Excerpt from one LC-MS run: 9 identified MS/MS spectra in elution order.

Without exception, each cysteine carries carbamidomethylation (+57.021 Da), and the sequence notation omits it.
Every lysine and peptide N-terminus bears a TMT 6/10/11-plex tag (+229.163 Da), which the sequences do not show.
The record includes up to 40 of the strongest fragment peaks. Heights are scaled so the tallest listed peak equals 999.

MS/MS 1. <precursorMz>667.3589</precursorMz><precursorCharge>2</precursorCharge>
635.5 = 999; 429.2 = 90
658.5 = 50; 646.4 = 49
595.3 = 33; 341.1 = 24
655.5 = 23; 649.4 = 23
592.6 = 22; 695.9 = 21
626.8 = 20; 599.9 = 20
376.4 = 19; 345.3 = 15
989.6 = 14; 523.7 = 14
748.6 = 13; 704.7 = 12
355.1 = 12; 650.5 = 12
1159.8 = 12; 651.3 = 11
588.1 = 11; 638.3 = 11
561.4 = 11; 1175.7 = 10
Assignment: DLQM[Oxidation]NQALR 0.90
From protein: TRAF3-interacting JNK-activating modulator (TRAF3IP3, Q9Y228)
Measured neutral mass: 1332.703 Da
Order not shown by the fragments: D1-L8
Peak assignments:
635.5 = 999 = unassigned; 429.2 = 90 = unassigned
658.5 = 50 = p-H2O^2; 646.4 = 49 = unassigned
595.3 = 33 = unassigned; 341.1 = 24 = unassigned
655.5 = 23 = unassigned; 649.4 = 23 = unassigned
592.6 = 22 = unassigned; 695.9 = 21 = unassigned
626.8 = 20 = unassigned; 599.9 = 20 = unassigned
376.4 = 19 = unassigned; 345.3 = 15 = unassigned
989.6 = 14 = unassigned; 523.7 = 14 = unassigned
748.6 = 13 = unassigned; 704.7 = 12 = unassigned
355.1 = 12 = unassigned; 650.5 = 12 = unassigned
1159.8 = 12 = b8; 651.3 = 11 = unassigned
588.1 = 11 = unassigned; 638.3 = 11 = unassigned
561.4 = 11 = unassigned; 1175.7 = 10 = unassigned

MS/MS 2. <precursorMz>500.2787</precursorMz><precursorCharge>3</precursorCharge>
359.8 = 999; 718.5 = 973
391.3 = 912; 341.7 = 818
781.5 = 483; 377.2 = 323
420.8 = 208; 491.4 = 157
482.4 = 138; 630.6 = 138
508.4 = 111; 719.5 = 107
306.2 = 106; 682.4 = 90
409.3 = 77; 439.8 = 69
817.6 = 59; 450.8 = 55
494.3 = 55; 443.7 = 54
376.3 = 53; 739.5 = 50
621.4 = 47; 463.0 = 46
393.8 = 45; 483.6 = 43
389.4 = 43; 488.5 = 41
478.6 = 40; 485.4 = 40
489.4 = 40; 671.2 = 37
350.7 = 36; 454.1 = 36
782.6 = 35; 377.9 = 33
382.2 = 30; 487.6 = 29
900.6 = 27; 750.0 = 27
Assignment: DHEAVPLSVFR 0.99
From protein: Tubulin polyglutamylase complex subunit 1 (TPGS1, Q6ZTW0)
Measured neutral mass: 1497.814 Da
Order not shown by the fragments: D1-H2, S8-R11
Peak assignments:
359.8 = 999 = y6^2; 718.5 = 973 = y6
391.3 = 912 = b5^2; 341.7 = 818 = b4^2
781.5 = 483 = b5; 377.2 = 323 = unassigned
420.8 = 208 = unassigned; 491.4 = 157 = y4-NH3
482.4 = 138 = b2; 630.6 = 138 = unassigned
508.4 = 111 = y4; 719.5 = 107 = y6 M+1
306.2 = 106 = b3^2; 682.4 = 90 = b4
409.3 = 77 = y7^2; 439.8 = 69 = b6^2
817.6 = 59 = y7; 450.8 = 55 = unassigned
494.3 = 55 = unassigned; 443.7 = 54 = unassigned
376.3 = 53 = unassigned; 739.5 = 50 = unassigned
621.4 = 47 = y5; 463.0 = 46 = unassigned
393.8 = 45 = unassigned; 483.6 = 43 = unassigned
389.4 = 43 = unassigned; 488.5 = 41 = unassigned
478.6 = 40 = unassigned; 485.4 = 40 = unassigned
489.4 = 40 = unassigned; 671.2 = 37 = unassigned
350.7 = 36 = unassigned; 454.1 = 36 = unassigned
782.6 = 35 = b5 M+1; 377.9 = 33 = unassigned
382.2 = 30 = unassigned; 487.6 = 29 = unassigned
900.6 = 27 = unassigned; 750.0 = 27 = unassigned

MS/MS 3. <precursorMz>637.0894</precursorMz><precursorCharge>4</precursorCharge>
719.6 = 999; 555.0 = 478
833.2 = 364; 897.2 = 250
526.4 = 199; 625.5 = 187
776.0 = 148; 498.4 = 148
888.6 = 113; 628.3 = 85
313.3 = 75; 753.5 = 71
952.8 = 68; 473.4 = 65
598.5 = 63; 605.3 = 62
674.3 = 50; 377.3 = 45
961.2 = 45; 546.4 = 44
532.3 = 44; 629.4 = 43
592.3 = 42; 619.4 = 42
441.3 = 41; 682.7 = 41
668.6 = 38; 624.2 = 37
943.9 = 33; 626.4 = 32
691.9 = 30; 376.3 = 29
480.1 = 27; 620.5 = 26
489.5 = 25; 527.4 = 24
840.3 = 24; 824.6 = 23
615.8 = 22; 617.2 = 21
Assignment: GAPAVQQNIPSTLLQDHENQR 0.90
From protein: Actin nucleation-promoting factor WAS (WAS, P42768)
Measured neutral mass: 2544.328 Da
Order not shown by the fragments: G1-A4, P10-H17, E18-R21
Peak assignments:
719.6 = 999 = y12^2; 555.0 = 478 = b9^2
833.2 = 364 = y14^2; 897.2 = 250 = y15^2
526.4 = 199 = b4; 625.5 = 187 = b5
776.0 = 148 = y13^2; 498.4 = 148 = a4 or b8^2
888.6 = 113 = unassigned; 628.3 = 85 = unassigned
313.3 = 75 = unassigned; 753.5 = 71 = b6
952.8 = 68 = unassigned; 473.4 = 65 = unassigned
598.5 = 63 = unassigned; 605.3 = 62 = unassigned
674.3 = 50 = unassigned; 377.3 = 45 = unassigned
961.2 = 45 = y16^2; 546.4 = 44 = y4
532.3 = 44 = unassigned; 629.4 = 43 = unassigned
592.3 = 42 = unassigned; 619.4 = 42 = unassigned
441.3 = 41 = unassigned; 682.7 = 41 = unassigned
668.6 = 38 = unassigned; 624.2 = 37 = unassigned
943.9 = 33 = unassigned; 626.4 = 32 = b5 M+1
691.9 = 30 = unassigned; 376.3 = 29 = unassigned
480.1 = 27 = unassigned; 620.5 = 26 = unassigned
489.5 = 25 = unassigned; 527.4 = 24 = b4 M+1
840.3 = 24 = unassigned; 824.6 = 23 = unassigned
615.8 = 22 = unassigned; 617.2 = 21 = unassigned

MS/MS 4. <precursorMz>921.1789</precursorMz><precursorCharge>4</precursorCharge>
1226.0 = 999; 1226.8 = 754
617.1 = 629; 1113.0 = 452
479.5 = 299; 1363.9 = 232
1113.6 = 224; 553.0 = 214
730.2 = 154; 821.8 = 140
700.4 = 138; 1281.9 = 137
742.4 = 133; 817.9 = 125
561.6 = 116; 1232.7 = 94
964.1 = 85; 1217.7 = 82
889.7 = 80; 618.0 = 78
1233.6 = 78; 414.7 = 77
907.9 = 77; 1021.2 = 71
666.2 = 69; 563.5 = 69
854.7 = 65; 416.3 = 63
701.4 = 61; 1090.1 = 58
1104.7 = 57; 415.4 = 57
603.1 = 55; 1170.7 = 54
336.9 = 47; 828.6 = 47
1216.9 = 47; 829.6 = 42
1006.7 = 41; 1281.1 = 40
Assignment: GEFHQEFQPEPSLLGDSTNSGEERDQFTDR 0.90
From protein: Leucine-rich repeat and calponin homology domain-containing protein 1 (LRCH1, Q9Y2L9)
Measured neutral mass: 3680.686 Da
Order not shown by the fragments: G1-E2, P9-E10, P11-D16, S17-D25, Q26-R30
Peak assignments:
1226.0 = 999 = y22^2; 1226.8 = 754 = unassigned
617.1 = 629 = b8^2; 1113.0 = 452 = y20^2
479.5 = 299 = b6^2; 1363.9 = 232 = unassigned
1113.6 = 224 = unassigned; 553.0 = 214 = b7^2
730.2 = 154 = b10^2; 821.8 = 140 = y14^2 or b12^2
700.4 = 138 = b4; 1281.9 = 137 = unassigned
742.4 = 133 = y20^3; 817.9 = 125 = unassigned
561.6 = 116 = unassigned; 1232.7 = 94 = b8
964.1 = 85 = unassigned; 1217.7 = 82 = unassigned
889.7 = 80 = unassigned; 618.0 = 78 = unassigned
1233.6 = 78 = b8 M+1; 414.7 = 77 = b5^2
907.9 = 77 = unassigned; 1021.2 = 71 = b16^2
666.2 = 69 = y5; 563.5 = 69 = b3
854.7 = 65 = unassigned; 416.3 = 63 = b2
701.4 = 61 = b4 M+1; 1090.1 = 58 = unassigned
1104.7 = 57 = b7; 415.4 = 57 = unassigned
603.1 = 55 = unassigned; 1170.7 = 54 = unassigned
336.9 = 47 = unassigned; 828.6 = 47 = b5
1216.9 = 47 = unassigned; 829.6 = 42 = unassigned
1006.7 = 41 = unassigned; 1281.1 = 40 = unassigned

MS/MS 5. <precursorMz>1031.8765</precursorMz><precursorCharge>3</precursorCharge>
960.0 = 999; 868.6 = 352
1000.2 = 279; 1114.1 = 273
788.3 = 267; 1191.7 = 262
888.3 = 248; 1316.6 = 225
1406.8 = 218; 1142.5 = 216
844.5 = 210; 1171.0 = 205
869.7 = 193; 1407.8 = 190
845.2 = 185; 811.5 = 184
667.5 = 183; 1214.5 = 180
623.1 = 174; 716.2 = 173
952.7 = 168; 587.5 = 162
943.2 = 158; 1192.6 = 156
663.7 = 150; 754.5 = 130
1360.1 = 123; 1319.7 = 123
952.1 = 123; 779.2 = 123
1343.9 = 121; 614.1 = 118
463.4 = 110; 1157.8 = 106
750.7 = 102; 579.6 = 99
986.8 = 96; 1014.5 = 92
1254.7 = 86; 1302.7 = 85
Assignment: KPESSGISVSSGLSQCYGGSGFSK 0.99
From protein: Forkhead box protein N3 (FOXN3, O00409)
Measured neutral mass: 3092.608 Da
Order not shown by the fragments: P2-I7, S11-G12, C16-Y17, G21-F22
Peak assignments:
960.0 = 999 = y17-H2O^2; 868.6 = 352 = y7
1000.2 = 279 = unassigned; 1114.1 = 273 = b17^2
788.3 = 267 = b12^2; 1191.7 = 262 = y9
888.3 = 248 = b14^2; 1316.6 = 225 = b22^2
1406.8 = 218 = y11; 1142.5 = 216 = b18^2
844.5 = 210 = b13^2; 1171.0 = 205 = b19^2
869.7 = 193 = y7 M+1; 1407.8 = 190 = y11 M+1
845.2 = 185 = unassigned; 811.5 = 184 = y6
667.5 = 183 = y4; 1214.5 = 180 = b20^2
623.1 = 174 = b8^2; 716.2 = 173 = b10^2
952.7 = 168 = unassigned; 587.5 = 162 = b1
943.2 = 158 = b15-H2O^2; 1192.6 = 156 = y9 M+1
663.7 = 150 = unassigned; 754.5 = 130 = y5
1360.1 = 123 = b23^2; 1319.7 = 123 = y10
952.1 = 123 = b15^2; 779.2 = 123 = b12-H2O^2
1343.9 = 121 = b9; 614.1 = 118 = unassigned
463.4 = 110 = y2; 1157.8 = 106 = b7
750.7 = 102 = unassigned; 579.6 = 99 = b7^2
986.8 = 96 = unassigned; 1014.5 = 92 = unassigned
1254.7 = 86 = unassigned; 1302.7 = 85 = y10-NH3

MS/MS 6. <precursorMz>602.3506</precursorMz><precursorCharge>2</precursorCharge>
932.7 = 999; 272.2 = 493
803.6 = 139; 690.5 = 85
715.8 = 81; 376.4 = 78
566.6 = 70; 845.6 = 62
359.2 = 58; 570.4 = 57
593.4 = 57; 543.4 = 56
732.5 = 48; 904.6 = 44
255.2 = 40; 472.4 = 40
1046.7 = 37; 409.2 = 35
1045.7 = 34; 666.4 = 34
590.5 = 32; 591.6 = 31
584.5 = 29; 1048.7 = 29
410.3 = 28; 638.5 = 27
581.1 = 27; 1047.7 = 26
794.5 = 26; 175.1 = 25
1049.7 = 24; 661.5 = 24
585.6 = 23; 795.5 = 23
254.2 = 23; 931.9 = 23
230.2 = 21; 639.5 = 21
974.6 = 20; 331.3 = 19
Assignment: EIAFLEPR 0.99
From protein: Poly(A) RNA polymerase GLD2 (TENT2, Q6PIY7)
Measured neutral mass: 1202.687 Da
Order not shown by the fragments: none
Peak assignments:
932.7 = 999 = b6; 272.2 = 493 = y2
803.6 = 139 = b5; 690.5 = 85 = b4
715.8 = 81 = unassigned; 376.4 = 78 = unassigned
566.6 = 70 = unassigned; 845.6 = 62 = y7
359.2 = 58 = b1; 570.4 = 57 = unassigned
593.4 = 57 = p-H2O^2; 543.4 = 56 = b3
732.5 = 48 = y6; 904.6 = 44 = a6
255.2 = 40 = y2-NH3; 472.4 = 40 = b2
1046.7 = 37 = unassigned; 409.2 = 35 = unassigned
1045.7 = 34 = unassigned; 666.4 = 34 = unassigned
590.5 = 32 = unassigned; 591.6 = 31 = unassigned
584.5 = 29 = unassigned; 1048.7 = 29 = unassigned
410.3 = 28 = unassigned; 638.5 = 27 = unassigned
581.1 = 27 = unassigned; 1047.7 = 26 = unassigned
794.5 = 26 = unassigned; 175.1 = 25 = y1
1049.7 = 24 = unassigned; 661.5 = 24 = y5
585.6 = 23 = unassigned; 795.5 = 23 = unassigned
254.2 = 23 = y2-H2O; 931.9 = 23 = unassigned
230.2 = 21 = unassigned; 639.5 = 21 = unassigned
974.6 = 20 = unassigned; 331.3 = 19 = a1

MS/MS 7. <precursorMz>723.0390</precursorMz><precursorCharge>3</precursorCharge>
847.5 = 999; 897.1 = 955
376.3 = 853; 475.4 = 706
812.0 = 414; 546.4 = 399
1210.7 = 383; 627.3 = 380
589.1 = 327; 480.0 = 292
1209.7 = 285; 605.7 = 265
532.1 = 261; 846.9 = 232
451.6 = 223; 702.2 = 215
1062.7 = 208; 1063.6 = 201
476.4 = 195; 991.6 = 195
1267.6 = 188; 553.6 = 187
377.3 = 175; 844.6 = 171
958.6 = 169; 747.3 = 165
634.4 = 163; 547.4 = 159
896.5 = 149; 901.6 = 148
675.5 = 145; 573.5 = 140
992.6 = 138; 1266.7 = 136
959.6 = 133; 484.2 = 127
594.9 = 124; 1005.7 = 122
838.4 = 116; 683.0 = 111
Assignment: ENIEEFAM[Oxidation]GPEEAVK 0.99
From protein: Armadillo repeat-containing protein 6 (ARMC6, Q6NXE6)
Measured neutral mass: 2166.095 Da
Order not shown by the fragments: E1-E5, P10-E11
Peak assignments:
847.5 = 999 = unassigned; 897.1 = 955 = unassigned
376.3 = 853 = y1; 475.4 = 706 = y2
812.0 = 414 = unassigned; 546.4 = 399 = y3
1210.7 = 383 = unassigned; 627.3 = 380 = unassigned
589.1 = 327 = y9^2; 480.0 = 292 = y7^2
1209.7 = 285 = b8; 605.7 = 265 = b8^2
532.1 = 261 = b7^2; 846.9 = 232 = b13^2
451.6 = 223 = y6^2; 702.2 = 215 = unassigned
1062.7 = 208 = b7; 1063.6 = 201 = unassigned
476.4 = 195 = y2 M+1; 991.6 = 195 = b6
1267.6 = 188 = unassigned; 553.6 = 187 = y8^2
377.3 = 175 = y1 M+1; 844.6 = 171 = b5
958.6 = 169 = y7; 747.3 = 165 = b11^2
634.4 = 163 = unassigned; 547.4 = 159 = y3 M+1
896.5 = 149 = unassigned; 901.6 = 148 = y6
675.5 = 145 = y4; 573.5 = 140 = unassigned
992.6 = 138 = b6 M+1; 1266.7 = 136 = b9
959.6 = 133 = unassigned; 484.2 = 127 = unassigned
594.9 = 124 = unassigned; 1005.7 = 122 = unassigned
838.4 = 116 = unassigned; 683.0 = 111 = unassigned

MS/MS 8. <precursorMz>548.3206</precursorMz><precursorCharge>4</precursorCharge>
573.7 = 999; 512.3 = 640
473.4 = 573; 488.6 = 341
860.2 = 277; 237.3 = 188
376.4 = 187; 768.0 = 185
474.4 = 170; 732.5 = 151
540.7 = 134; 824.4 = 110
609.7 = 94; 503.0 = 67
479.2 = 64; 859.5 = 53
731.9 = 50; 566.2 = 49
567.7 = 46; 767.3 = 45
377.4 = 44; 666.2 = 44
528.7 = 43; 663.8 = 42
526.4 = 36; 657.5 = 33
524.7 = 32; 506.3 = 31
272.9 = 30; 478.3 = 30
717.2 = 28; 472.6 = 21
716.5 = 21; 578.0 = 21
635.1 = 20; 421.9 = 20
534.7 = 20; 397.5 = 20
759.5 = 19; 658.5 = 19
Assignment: FPVWTISHAGHALAPK 0.99
From protein: Lipid droplet-associated hydrolase (LDAH, Q9H6V9)
Measured neutral mass: 2189.253 Da
Order not shown by the fragments: F1-W4, T5-I6, S7-A9, G10-H11
Peak assignments:
573.7 = 999 = unassigned; 512.3 = 640 = b12^3
473.4 = 573 = y2; 488.6 = 341 = b11^3
860.2 = 277 = unassigned; 237.3 = 188 = y2^2
376.4 = 187 = y1; 768.0 = 185 = unassigned
474.4 = 170 = unassigned; 732.5 = 151 = unassigned
540.7 = 134 = unassigned; 824.4 = 110 = b13^2
609.7 = 94 = y10^2; 503.0 = 67 = unassigned
479.2 = 64 = unassigned; 859.5 = 53 = unassigned
731.9 = 50 = b11^2; 566.2 = 49 = unassigned
567.7 = 46 = unassigned; 767.3 = 45 = unassigned
377.4 = 44 = unassigned; 666.2 = 44 = unassigned
528.7 = 43 = unassigned; 663.8 = 42 = unassigned
526.4 = 36 = y3-H2O; 657.5 = 33 = y4
524.7 = 32 = unassigned; 506.3 = 31 = unassigned
272.9 = 30 = y3^2; 478.3 = 30 = unassigned
717.2 = 28 = unassigned; 472.6 = 21 = unassigned
716.5 = 21 = y12^2; 578.0 = 21 = unassigned
635.1 = 20 = b9^2; 421.9 = 20 = unassigned
534.7 = 20 = unassigned; 397.5 = 20 = unassigned
759.5 = 19 = b4; 658.5 = 19 = unassigned

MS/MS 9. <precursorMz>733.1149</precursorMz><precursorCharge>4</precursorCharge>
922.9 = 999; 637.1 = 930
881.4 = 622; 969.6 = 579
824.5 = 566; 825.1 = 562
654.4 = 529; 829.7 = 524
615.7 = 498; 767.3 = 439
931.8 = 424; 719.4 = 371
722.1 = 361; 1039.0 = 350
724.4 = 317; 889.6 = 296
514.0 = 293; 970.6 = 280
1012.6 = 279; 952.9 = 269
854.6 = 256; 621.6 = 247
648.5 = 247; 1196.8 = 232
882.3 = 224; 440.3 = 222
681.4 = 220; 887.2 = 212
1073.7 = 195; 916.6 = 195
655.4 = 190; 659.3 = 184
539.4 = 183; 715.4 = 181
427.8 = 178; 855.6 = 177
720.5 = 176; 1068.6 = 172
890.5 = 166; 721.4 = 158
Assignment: QVFDGLHMDPYDLTVDSLDVHAGR 0.99
From protein: AMP deaminase 3 (AMPD3, Q01432)
Measured neutral mass: 2928.430 Da
Order not shown by the fragments: Q1-D4, G5-L6, P10-D12, S17-L18, H21-R24
Peak assignments:
922.9 = 999 = unassigned; 637.1 = 930 = b9^2
881.4 = 622 = b13^2; 969.6 = 579 = y9
824.5 = 566 = b12^2; 825.1 = 562 = unassigned
654.4 = 529 = y6; 829.7 = 524 = y15^2
615.7 = 498 = unassigned; 767.3 = 439 = y7 or b11^2
931.8 = 424 = b14^2; 719.4 = 371 = b4
722.1 = 361 = unassigned; 1039.0 = 350 = b16^2
724.4 = 317 = unassigned; 889.6 = 296 = b6
514.0 = 293 = b7^2; 970.6 = 280 = y9 M+1
1012.6 = 279 = unassigned; 952.9 = 269 = y17^2
854.6 = 256 = y8; 621.6 = 247 = unassigned
648.5 = 247 = unassigned; 1196.8 = 232 = unassigned
882.3 = 224 = unassigned; 440.3 = 222 = y4
681.4 = 220 = y18^3; 887.2 = 212 = y16^2
1073.7 = 195 = unassigned; 916.6 = 195 = unassigned
655.4 = 190 = y6 M+1; 659.3 = 184 = unassigned
539.4 = 183 = y5; 715.4 = 181 = unassigned
427.8 = 178 = y8^2; 855.6 = 177 = y8 M+1
720.5 = 176 = b4 M+1; 1068.6 = 172 = y10
890.5 = 166 = b6 M+1; 721.4 = 158 = unassigned

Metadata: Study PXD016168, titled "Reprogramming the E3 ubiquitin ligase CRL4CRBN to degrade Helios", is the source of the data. The biological source of the sample is Homo sapiens. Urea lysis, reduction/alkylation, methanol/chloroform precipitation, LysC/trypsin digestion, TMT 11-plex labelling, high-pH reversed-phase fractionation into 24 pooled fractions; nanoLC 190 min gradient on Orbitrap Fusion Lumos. The sample: run type: fraction series; strain: Jurkat; material: cells; health: T-cell acute lymphoblastic leukemia cell line; time: 4 hours; tmt channels: vehicle (DMSO) x3, ALV1 1 µM, ALV2 1 µM; fraction: 18. Proteins were subjected to digestion with trypsin. Fragmentation was carried out by CID, with Orbitrap Fusion Lumos as the instrument. The fragment scans are low resolution (about ±0.5 m/z).